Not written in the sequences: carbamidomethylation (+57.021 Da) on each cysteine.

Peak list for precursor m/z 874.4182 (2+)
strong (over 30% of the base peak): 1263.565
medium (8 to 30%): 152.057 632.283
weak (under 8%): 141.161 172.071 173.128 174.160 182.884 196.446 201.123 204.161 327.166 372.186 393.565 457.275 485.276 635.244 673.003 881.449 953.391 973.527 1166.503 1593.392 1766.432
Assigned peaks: y7 at 953.391 | y10 at 1166.503 | y11 at 1263.565 | y11²⁺ at 632.283 | b2 at 201.123 | b4 at 372.186 | b5 at 485.276 | a2 at 173.128 | a5 at 457.275 | int. GN at 172.071
Top candidate: SIGNLPGGVMQVCEMR
Confidence: strong
Formula: C71H122N22O23S3
Error: +0.2 ppm
Matched intensity: 68%
Source protein: Malonyl-CoA decarboxylase, mitochondrial (mlcd-1, Q20048)
Residues: 101-116
Protein's organism: Caenorhabditis elegans
Measured neutral mass: 1746.822 Da

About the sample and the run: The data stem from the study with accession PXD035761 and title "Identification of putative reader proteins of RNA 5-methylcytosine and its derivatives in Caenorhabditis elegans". Source species: Caenorhabditis elegans. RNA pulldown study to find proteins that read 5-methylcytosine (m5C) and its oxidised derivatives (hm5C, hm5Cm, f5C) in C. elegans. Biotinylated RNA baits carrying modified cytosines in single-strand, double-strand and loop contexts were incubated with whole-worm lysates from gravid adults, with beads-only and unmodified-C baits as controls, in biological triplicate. Protein digestion was performed with trypsin. Tandem mass spectra were obtained on Q Exactive. The software merged each recognised isotope cluster into one peak at charge 1.